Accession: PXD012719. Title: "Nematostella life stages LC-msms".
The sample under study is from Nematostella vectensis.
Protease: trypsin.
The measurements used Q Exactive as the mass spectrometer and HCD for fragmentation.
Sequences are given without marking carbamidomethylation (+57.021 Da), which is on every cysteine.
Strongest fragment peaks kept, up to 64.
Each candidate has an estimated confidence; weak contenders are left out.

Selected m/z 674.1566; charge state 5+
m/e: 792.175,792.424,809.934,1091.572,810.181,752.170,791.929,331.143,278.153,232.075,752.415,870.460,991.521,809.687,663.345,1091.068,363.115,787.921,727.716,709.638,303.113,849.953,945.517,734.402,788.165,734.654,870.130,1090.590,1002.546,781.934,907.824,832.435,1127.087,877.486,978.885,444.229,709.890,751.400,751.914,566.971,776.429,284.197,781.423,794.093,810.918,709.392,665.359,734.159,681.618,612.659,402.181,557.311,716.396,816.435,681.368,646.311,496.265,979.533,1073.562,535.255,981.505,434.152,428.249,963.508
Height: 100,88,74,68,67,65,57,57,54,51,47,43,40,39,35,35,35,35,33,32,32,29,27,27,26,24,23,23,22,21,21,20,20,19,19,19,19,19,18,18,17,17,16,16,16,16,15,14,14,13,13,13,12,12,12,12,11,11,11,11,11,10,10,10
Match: MACAVLLLDKAPTFHHMQVLVNTVK(+14.02)QEMK
Conf.: 0.60
Also possible: MACAVLLLDKAPTFHHMQVLVNTVKQE(+14.02)MK (prob. 0.05); none of these (prob. 0.35)
Too few site-determining ions to place the modification firmly.
Measured neutral mass: 3365.747 Da
Annotation, taking the likeliest candidate: 278.153 (y2) | 535.255 (y4) | 776.429 (y6) | 877.486 (y7) | 991.521 (y8) | 496.265 (y8^2) | 1090.590 (y9) | 781.423 (y13^2) | 849.953 (y14^2) | 566.971 (y14^3) | 612.659 (y15^3) | 1091.068 (y18^2) | 727.716 (y18^3) | 751.400 (y19^3) | 794.093 (y20^3) | 832.435 (y21^3) | 870.130 (y22^3) | 907.824 (y23^3) | 945.517 (y24^3) | 363.115 (b3) | 434.152 (b4) | 646.311 (b6) | 1073.562 (y9-NH3) | 284.197 (int AVL) | 303.113 (int ACA) | 331.143 (int CAV) | 402.181 (int ACAV) | 428.249 (int LDKA) | 444.229 (int CAVL) | 870.460 (y22^3 isotope) | 1091.572 (y18^2 isotope)